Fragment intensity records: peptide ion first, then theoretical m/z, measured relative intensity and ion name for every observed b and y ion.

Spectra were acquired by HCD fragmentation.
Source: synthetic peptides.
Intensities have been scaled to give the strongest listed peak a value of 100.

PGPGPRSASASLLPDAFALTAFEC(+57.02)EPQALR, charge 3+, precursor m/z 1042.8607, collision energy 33
155.081: 5.8 [b2] / 175.119: 27.1 [y1] / 252.134: 2.3 [b3]
288.203: 8.2 [y2] / 309.156: 2.2 [b4] / 359.240: 7.1 [y3]
404.209: 4.8 [b9^2+] / 439.728: 4.0 [b10^2+] / 483.244: 19.3 [b11^2+]
487.299: 2.4 [y4] / 539.786: 37.8 [b12^2+] / 584.352: 70.8 [y5]
596.328: 29.7 [b13^2+] / 644.854: 2.3 [b14^2+] / 649.342: 2.9 [b7]
702.367: 22.3 [b15^2+] / 713.394: 15.8 [y6] / 720.379: 4.9 [b8]
737.886: 32.5 [b16^2+] / 807.411: 3.5 [b9] / 811.420: 17.9 [b17^2+]
846.939: 26.8 [b18^2+] / 873.425: 38.8 [y7] / 878.448: 7.1 [b10]
903.481: 6.3 [b19^2+] / 954.005: 3.9 [b20^2+] / 965.480: 13.7 [b11]
968.467: 2.8 [y17^2+] / 989.523: 2.9 [b21^2+] / 1002.467: 34.8 [y8]
1078.564: 32.4 [b12] / 1149.536: 68.3 [y9] / 1191.648: 100.0 [b13]
1220.573: 46.9 [y10] / 1321.620: 54.1 [y11] / 1403.728: 10.2 [b15]
1434.705: 23.2 [y12] / 1474.765: 5.6 [b16] / 1505.742: 15.2 [y13]
1652.810: 7.3 [y14] / 1692.870: 4.1 [b18] / 1935.927: 5.5 [y17]

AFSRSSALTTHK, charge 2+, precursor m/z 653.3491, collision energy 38
147.113: 95.8 [y1] / 284.172: 71.2 [y2] / 385.219: 21.8 [y3]
549.278: 20.1 [b5] / 707.347: 54.4 [b7] / 820.431: 39.6 [b8]
921.479: 45.5 [b9] / 1022.527: 100.0 [b10]

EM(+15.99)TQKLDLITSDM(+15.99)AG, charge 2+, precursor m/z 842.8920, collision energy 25
147.076: 0.8 [y2] / 277.085: 7.8 [b2] / 294.112: 28.4 [y3]
378.133: 2.1 [b3] / 409.139: 19.1 [y4] / 488.244: 0.6 [b8^2+]
496.171: 27.7 [y5] / 506.192: 4.2 [b4] / 544.786: 3.7 [b9^2+]
595.310: 5.7 [b10^2+] / 597.218: 100.0 [y6] / 634.286: 2.9 [b5]
696.340: 32.4 [b12^2+] / 710.303: 26.8 [y7] / 747.371: 11.3 [b6]
769.857: 35.8 [b13^2+] / 805.376: 15.1 [b14^2+] / 823.387: 7.3 [y8]
862.398: 13.8 [b7] / 938.414: 3.8 [y9] / 975.482: 26.8 [b8]
1051.498: 2.7 [y10] / 1088.566: 77.6 [b9] / 1179.593: 4.9 [y11]
1189.613: 26.9 [b10] / 1276.645: 7.9 [b11] / 1307.651: 0.8 [y12]
1391.672: 12.3 [b12] / 1408.699: 5.4 [y13]

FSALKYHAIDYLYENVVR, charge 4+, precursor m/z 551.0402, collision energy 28
175.119: 23.2 [y1] / 235.108: 18.5 [b2] / 274.187: 38.9 [y2]
306.145: 9.6 [b3] / 308.674: 2.9 [y5^2+] / 373.256: 26.5 [y3]
390.206: 13.5 [y6^2+] / 419.229: 5.2 [b4] / 424.227: 3.6 [b7^2+]
437.224: 2.6 [b11^3+] / 459.745: 6.1 [b8^2+] / 487.299: 100.0 [y4]
516.287: 6.2 [b9^2+] / 573.801: 76.3 [b10^2+] / 616.341: 93.6 [y5]
642.335: 10.0 [y10^2+] / 655.332: 98.2 [b11^2+] / 685.362: 1.8 [y17^3+]
710.387: 2.6 [b6] / 711.874: 64.7 [b12^2+] / 779.405: 55.1 [y6]
793.406: 18.2 [b13^2+] / 847.446: 2.0 [b7] / 857.927: 6.2 [b14^2+]
914.949: 5.2 [b15^2+] / 918.483: 3.5 [b8] / 1031.567: 3.0 [b9]
1146.594: 3.6 [b10] / 1309.658: 4.2 [b11] / 1422.742: 3.8 [b12]

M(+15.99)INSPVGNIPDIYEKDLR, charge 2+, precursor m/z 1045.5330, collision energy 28
175.119: 6.0 [y1] / 261.127: 16.3 [b2] / 288.203: 38.5 [y2]
375.170: 12.4 [b3] / 403.230: 7.0 [y3] / 462.202: 21.2 [b4]
531.325: 7.8 [y4] / 574.801: 1.4 [y9^2+] / 658.323: 7.4 [b6]
660.367: 5.1 [y5] / 715.344: 2.7 [b7] / 716.875: 3.1 [y12^2+]
814.936: 26.7 [y14^2+] / 823.431: 11.1 [y6] / 829.387: 6.1 [b8]
844.422: 1.4 [b15^2+] / 858.452: 10.8 [y15^2+] / 915.473: 15.1 [y16^2+]
936.515: 18.2 [y7] / 942.471: 19.3 [b9] / 972.015: 2.2 [y17^2+]
1051.542: 3.3 [y8] / 1148.595: 100.0 [y9] / 1154.551: 2.1 [b11]
1261.679: 13.0 [y10] / 1375.722: 11.2 [y11] / 1430.698: 1.3 [b13]
1432.743: 32.7 [y12] / 1531.812: 4.5 [y13] / 1628.864: 37.0 [y14]
1715.896: 7.3 [y15] / 1802.863: 4.4 [b16] / 1829.939: 4.4 [y16]

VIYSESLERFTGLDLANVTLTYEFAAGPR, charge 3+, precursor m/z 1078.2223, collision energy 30
175.119: 12.7 [y1] / 213.160: 12.5 [b2] / 272.172: 6.8 [y2]
329.193: 7.6 [y3] / 400.230: 4.5 [y4] / 471.267: 3.1 [y5]
618.336: 10.1 [y6] / 663.340: 3.2 [b11^2+] / 747.378: 13.2 [y7]
748.393: 5.0 [b13^2+] / 805.907: 5.0 [b14^2+] / 910.442: 21.9 [y8]
1011.489: 25.7 [y9] / 1078.555: 100.0 [y20^2+] / 1124.573: 16.7 [y10]
1224.626: 5.1 [b10] / 1225.621: 40.8 [y11] / 1308.166: 5.5 [b23^2+]
1324.690: 6.9 [y12] / 1325.674: 9.8 [b11] / 1382.695: 4.6 [b12]
1438.733: 11.6 [y13] / 1495.779: 8.0 [b13] / 1509.770: 6.7 [y14]
1510.754: 11.1 [y27^2+] / 1610.806: 8.0 [b14]

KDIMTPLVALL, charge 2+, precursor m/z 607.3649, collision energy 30
132.102: 12.9 [y1] / 244.129: 2.2 [b2] / 245.186: 55.2 [y2]
316.223: 9.1 [y3] / 343.681: 4.2 [b6^2+] / 357.213: 3.2 [b3]
400.223: 11.0 [b7^2+] / 415.292: 1.9 [y4] / 449.757: 40.3 [b8^2+]
485.276: 30.2 [b9^2+] / 488.254: 6.3 [b4] / 541.818: 1.6 [b10^2+]
589.301: 15.6 [b5] / 625.428: 11.5 [y6] / 686.354: 2.2 [b6]
799.438: 42.5 [b7] / 898.507: 46.5 [b8] / 969.544: 100.0 [b9]
1082.628: 11.5 [b10]